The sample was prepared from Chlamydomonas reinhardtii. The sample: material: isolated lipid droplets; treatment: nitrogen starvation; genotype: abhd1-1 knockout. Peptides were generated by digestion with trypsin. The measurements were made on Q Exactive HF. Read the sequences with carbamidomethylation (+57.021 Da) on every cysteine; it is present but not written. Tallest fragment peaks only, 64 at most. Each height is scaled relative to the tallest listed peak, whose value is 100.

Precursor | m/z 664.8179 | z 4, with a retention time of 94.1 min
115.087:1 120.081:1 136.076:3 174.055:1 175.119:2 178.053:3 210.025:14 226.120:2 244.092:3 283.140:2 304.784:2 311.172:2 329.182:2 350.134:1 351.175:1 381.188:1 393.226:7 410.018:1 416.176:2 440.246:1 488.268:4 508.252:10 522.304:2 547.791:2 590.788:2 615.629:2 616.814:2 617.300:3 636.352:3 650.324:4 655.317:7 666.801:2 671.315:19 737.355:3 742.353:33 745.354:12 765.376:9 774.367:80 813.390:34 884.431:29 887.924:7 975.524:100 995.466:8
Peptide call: KGDDHAARLESFYGPQAAAYDAFR
Assignment confidence: fairly high, 90%
Calculated monoisotopic mass: 2655.2466 Da
Error: -1.5 ppm
Matched intensity: 56%
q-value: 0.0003
Source protein: Betaine lipid synthase (BTA1, Q6DN05)
Stretches of unproven order: K1-D4, H5-S11, F12-G14, P15-Q16, A22-F23
Peak labels: 774.367: b14++ | 813.390: y7 | 742.353: y6 | 884.431: y8 | 671.315: y5 | 508.252: y4 | 995.466: y9-NH3 | 655.317: b12-H2O++ | 393.226: y3 | 136.076: immonium Y | 416.176: b4 | 226.120: int PQ | 283.140: b3-H2O | 175.119: y1 | 590.788: b11++ | 350.134: int AYD | 120.081: immonium F